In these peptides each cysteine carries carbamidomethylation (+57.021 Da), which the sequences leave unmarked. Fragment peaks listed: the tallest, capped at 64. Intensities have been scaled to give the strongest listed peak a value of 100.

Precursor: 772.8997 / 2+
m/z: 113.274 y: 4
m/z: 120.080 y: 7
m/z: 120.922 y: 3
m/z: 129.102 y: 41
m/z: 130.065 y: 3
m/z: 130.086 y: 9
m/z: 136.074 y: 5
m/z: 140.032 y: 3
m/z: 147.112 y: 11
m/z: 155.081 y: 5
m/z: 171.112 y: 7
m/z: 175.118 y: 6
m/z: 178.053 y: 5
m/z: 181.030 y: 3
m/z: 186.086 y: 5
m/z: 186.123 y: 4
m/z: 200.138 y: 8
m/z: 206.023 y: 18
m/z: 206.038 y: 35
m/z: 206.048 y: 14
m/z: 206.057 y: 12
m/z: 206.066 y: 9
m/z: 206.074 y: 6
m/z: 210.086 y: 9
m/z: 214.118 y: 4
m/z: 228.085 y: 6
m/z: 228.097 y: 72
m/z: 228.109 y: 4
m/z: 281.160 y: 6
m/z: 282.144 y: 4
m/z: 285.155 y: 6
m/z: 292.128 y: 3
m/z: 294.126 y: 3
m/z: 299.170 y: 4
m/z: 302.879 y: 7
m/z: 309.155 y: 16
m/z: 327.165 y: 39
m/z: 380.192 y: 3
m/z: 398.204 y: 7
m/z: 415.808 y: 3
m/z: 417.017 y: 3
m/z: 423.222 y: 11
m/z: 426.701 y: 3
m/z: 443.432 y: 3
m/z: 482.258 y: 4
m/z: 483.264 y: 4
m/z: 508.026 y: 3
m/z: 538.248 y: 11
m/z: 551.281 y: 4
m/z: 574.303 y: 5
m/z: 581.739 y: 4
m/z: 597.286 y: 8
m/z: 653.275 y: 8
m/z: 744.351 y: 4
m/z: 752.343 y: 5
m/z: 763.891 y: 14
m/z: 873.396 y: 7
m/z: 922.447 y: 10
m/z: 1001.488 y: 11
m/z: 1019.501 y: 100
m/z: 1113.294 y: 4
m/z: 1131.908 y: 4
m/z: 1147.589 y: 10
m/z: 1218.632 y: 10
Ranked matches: {"[Acetyl]-ANVAKPGLVDDFEK": "high"}
Modified residues: acetylation on the N-terminus
Chemical formula: C69H109N17O23
Theoretical neutral mass: 1543.7882 Da
Bond coverage: 10 of 13
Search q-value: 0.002
Protein match: ATP synthase peripheral stalk subunit d, mitochondrial (Atp5pd, Q9DCX2)
Neutral mass: 1543.785 Da
Order not shown by the fragments: A1-N2, G7-L8, F12-E13
Fragment assignments:
| m/z | ion |
|---|---|
| 120.08 | imm F |
| 129.10 | y1-18 |
| 130.09 | y1-17 |
| 147.11 | y1 |
| 155.08 | int(PG) |
| 171.11 | int(VA) |
| 186.12 | int(NV-28) |
| 200.14 | int(AK) |
| 210.09 | b2-18 |
| 214.12 | int(NV) |
| 228.10 | b2 |
| 285.16 | int(NVA) |
| 299.17 | a3 |
| 309.16 | b3-18 |
| 327.17 | b3 |
| 380.19 | b4-18 |
| 398.20 | b4 |
| 423.22 | y3 |
| 482.26 | int(PGLVD) |
| 538.25 | y4 |
| 574.30 | y10^2 |
| 597.29 | int(PGLVDD) |
| 653.28 | y5 |
| 752.34 | y6 |
| 763.89 | precursor-18^2 |
| 922.45 | y8 |
| 1001.49 | y9-18 |
| 1019.50 | y9 |
| 1147.59 | y10 |
| 1218.63 | y11 |

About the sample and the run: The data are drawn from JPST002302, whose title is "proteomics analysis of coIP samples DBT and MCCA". Sample organism: Mus musculus. Conditions of this sample: genotype: wild type; treatment: anti-DBT antibody pull-down. Protease: trypsin. Run on Q Exactive, fragmented with HCD.